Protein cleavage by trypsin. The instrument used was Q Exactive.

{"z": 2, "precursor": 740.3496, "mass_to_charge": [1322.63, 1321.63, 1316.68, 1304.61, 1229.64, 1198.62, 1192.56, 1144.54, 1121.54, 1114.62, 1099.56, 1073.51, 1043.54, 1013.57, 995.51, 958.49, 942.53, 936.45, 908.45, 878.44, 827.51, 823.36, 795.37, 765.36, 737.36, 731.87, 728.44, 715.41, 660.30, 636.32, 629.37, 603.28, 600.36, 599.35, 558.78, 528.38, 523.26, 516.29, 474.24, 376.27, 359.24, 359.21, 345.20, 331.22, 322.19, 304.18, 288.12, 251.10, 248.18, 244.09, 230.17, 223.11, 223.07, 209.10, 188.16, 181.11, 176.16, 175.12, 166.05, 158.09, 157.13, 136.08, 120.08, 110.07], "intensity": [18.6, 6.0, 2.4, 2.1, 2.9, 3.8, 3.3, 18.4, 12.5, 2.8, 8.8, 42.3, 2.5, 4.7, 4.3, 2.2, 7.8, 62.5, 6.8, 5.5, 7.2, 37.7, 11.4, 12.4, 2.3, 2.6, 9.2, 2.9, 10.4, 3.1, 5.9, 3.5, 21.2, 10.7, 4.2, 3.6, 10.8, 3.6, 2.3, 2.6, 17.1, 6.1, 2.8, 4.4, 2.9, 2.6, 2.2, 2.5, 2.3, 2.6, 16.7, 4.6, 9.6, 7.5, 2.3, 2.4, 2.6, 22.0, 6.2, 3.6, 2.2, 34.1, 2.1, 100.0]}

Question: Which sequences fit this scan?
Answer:
1. (+229.16)-DEEGYLHALGM(+15.99), 90%

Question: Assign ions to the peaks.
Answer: 110.07 (imm H), 136.08 (imm Y), 166.05 (y1), 181.11 (int HA-CO), 209.10 (int HA), 223.07 (y2), 230.17 (cleaved tag), 322.19 (int LHA), 345.20 (b1), 474.24 (b2), 603.28 (b3), 660.30 (b4), 795.37 (a5), 823.36 (b5), 908.45 (a6), 936.45 (b6), 1073.51 (b7), 1144.54 (b8)